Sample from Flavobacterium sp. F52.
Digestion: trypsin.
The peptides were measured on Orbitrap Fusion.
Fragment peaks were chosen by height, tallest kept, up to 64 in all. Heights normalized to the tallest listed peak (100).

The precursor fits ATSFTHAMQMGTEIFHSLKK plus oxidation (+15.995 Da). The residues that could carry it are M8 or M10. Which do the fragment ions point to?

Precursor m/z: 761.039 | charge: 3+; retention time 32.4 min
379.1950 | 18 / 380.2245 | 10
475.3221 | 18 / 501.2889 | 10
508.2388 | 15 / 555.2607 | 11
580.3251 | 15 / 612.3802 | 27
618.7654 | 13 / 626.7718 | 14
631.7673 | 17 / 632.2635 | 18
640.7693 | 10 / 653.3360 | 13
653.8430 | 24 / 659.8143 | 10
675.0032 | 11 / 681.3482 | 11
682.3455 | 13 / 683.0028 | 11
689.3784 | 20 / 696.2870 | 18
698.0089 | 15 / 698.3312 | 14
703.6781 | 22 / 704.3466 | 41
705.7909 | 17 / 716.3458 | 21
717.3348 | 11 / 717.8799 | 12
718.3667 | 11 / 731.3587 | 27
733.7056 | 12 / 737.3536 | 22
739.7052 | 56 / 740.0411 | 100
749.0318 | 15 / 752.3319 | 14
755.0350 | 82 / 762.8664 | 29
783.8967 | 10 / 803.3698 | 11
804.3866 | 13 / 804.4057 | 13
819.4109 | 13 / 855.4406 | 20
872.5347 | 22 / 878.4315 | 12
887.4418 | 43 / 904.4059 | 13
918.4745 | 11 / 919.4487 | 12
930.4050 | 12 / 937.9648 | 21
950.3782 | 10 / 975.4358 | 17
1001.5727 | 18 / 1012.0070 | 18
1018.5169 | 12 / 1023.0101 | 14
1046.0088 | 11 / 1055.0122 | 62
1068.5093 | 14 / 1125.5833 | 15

The modification resides on M10; written in full, ATSFTHAMQM(+15.99)GTEIFHSLKK. On the basis of y11++ at 653.8430, y12++ at 717.8799 and b9 at 975.4358, the site that fits is M10, not M8.

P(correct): 0.99
Identified fragments: y4 = 475.32; y5 = 612.38; y6++ = 380.22; y7 = 872.53; y8 = 1001.57; y8++ = 501.29; y10++ = 580.33; y11++ = 653.84; y12++ = 717.88; y15++ = 887.44; y16++ = 937.96; y18++ = 1055.01; y18+++ = 703.68; b5 = 508.24; b9 = 975.44; b12++ = 640.77; y15-CH4SO++ = 855.44; y15-H2O++ = 878.43; y18-CH4SO++ = 1023.01; y18-H2O++ = 1046.01; b7-H2O = 698.33; b12-H2O++ = 631.77; b12-NH3++ = 632.26; b13-H2O++ = 696.29; p-CH4SO+++ = 739.71; p-H2O+++ = 755.04; p-CH4SO+++ isotope = 740.04